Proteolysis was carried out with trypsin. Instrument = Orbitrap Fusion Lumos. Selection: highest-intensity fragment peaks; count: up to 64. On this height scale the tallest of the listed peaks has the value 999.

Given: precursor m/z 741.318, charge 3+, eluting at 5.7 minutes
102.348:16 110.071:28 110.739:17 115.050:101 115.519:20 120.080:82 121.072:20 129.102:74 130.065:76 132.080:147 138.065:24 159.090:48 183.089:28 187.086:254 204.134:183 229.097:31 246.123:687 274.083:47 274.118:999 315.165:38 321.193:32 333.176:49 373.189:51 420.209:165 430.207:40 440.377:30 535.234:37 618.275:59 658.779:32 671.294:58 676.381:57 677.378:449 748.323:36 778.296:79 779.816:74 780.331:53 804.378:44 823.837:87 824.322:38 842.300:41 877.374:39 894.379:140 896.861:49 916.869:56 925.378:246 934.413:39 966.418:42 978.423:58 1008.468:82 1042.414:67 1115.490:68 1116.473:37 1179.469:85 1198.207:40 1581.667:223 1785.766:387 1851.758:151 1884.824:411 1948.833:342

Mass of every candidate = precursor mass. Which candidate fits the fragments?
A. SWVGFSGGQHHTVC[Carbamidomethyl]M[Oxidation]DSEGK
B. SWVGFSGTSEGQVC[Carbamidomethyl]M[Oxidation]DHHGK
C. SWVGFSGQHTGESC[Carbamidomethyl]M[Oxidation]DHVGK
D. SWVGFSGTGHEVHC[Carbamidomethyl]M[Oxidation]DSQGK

A, that is, SWVGFSGGQHHTVC[Carbamidomethyl]M[Oxidation]DSEGK. Series b and y, matched ions: 15 for A, 8 for B, 8 for C and 8 for D.

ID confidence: 0.99
Marked peaks: [(204.134, "y2+"), (333.176, "y3+"), (420.209, "y4+"), (535.234, "y5+"), (842.300, "y7+"), (1042.414, "y9+"), (1179.469, "y10+"), (658.779, "y11++"), (779.816, "y14++"), (896.861, "y16++"), (925.378, "y17++"), (1948.833, "y18+"), (274.118, "b2+"), (373.189, "b3+"), (430.207, "b4+"), (129.102, "y1-H2O+"), (315.165, "y3-H2O+"), (618.275, "y6-CH4SO+"), (877.374, "y8-CH4SO+"), (978.423, "y9-CH4SO+"), (1581.667, "y15-CH4SO+"), (1785.766, "y17-CH4SO+"), (916.869, "y17-NH3++"), (1884.824, "y18-CH4SO+"), (966.418, "y18-NH3++"), (246.123, "a2+"), (115.050, "int GG"), (110.071, "Imm-H"), (120.080, "Imm-F"), (159.090, "Imm-W")]